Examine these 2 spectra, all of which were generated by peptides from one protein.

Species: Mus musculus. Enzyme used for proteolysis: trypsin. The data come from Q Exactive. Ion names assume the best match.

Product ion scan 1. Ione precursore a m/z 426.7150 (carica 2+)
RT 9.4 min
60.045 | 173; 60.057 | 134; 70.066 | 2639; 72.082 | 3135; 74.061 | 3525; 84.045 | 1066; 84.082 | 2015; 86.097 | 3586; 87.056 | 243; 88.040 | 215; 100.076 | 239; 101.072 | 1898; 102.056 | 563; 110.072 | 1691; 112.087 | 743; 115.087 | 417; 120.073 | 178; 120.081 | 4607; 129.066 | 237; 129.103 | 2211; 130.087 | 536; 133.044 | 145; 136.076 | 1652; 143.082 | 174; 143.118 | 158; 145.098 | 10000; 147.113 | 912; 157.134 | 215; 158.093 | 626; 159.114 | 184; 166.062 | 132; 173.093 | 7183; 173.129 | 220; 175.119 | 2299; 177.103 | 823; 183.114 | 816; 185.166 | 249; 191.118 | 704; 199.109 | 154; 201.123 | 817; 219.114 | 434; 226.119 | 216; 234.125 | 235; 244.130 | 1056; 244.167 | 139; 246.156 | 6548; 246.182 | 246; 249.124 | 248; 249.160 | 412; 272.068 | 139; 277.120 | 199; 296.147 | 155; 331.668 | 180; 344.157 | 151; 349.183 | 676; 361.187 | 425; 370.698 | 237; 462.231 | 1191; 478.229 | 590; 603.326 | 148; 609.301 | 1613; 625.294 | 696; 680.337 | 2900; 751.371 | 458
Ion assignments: a2 145.10; b2 173.09; y2 246.16; imm. F 120.08; a1 74.06; y6 680.34; y1 175.12; y5 609.30; y4 462.23; b3 244.13; imm. R-NH3 112.09; int(AF-CO) 191.12; y1-NH3 158.09; y7 751.37; int(AF) 219.11; y3 361.19; int(AA-CO) 115.09; int(FT) 249.12; b3-H2O 226.12; imm. D 88.04; y6-H2O++ 331.67; int(AA) 143.08; y5-H2O++ 296.15; y3-NH3 344.16
Putative peptide: TAAFTDAR, probability 99%

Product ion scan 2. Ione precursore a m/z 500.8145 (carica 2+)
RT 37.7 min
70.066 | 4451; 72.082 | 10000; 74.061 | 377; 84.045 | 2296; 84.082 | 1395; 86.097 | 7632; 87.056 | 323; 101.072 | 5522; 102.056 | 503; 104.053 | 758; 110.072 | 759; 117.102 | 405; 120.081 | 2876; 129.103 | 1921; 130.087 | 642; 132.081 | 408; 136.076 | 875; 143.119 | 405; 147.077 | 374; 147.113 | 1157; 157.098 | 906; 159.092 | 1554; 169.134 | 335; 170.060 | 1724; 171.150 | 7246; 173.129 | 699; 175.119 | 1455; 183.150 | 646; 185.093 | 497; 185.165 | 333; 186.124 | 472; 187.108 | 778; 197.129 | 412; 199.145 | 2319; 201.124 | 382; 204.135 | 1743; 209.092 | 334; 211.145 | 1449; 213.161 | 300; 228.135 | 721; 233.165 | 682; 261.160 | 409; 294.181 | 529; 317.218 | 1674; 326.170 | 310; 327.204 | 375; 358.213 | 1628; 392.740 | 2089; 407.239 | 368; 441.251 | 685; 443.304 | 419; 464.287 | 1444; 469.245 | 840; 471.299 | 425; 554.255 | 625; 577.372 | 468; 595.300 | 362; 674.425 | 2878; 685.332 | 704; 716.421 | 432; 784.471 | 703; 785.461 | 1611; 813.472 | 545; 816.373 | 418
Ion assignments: imm. V 72.08; imm. L/I 86.10; a2 171.15; imm. Q 101.07; imm. P 70.07; y6 674.43; imm. F 120.08; b2 199.15; imm. Q-NH3 84.05; y1-H2O 129.10; y2 204.14; y3 317.22; int(PLF) 358.21; y7-NH3 785.46; int(PL) 211.15; y4 464.29; imm. K-NH3 84.08; y1 147.11; y2-NH3 187.11; int(VQ) 228.14; int(LF-CO) 233.17; int(PL-CO) 183.15; y1-NH3 130.09; y2-H2O 186.12; y5 577.37; int(PLFL) 471.30; int(LF) 261.16; b3 327.20
Putative peptide: VVQPLFLGK, probability 99%

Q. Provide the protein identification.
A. ATP-binding cassette sub-family C member 4 (Abcc4, E9Q236).

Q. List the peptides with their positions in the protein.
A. VVQPLFLGK (107-115), TAAFTDAR (265-272).

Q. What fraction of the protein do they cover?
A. covered=17; length=1325 residues; coverage=1%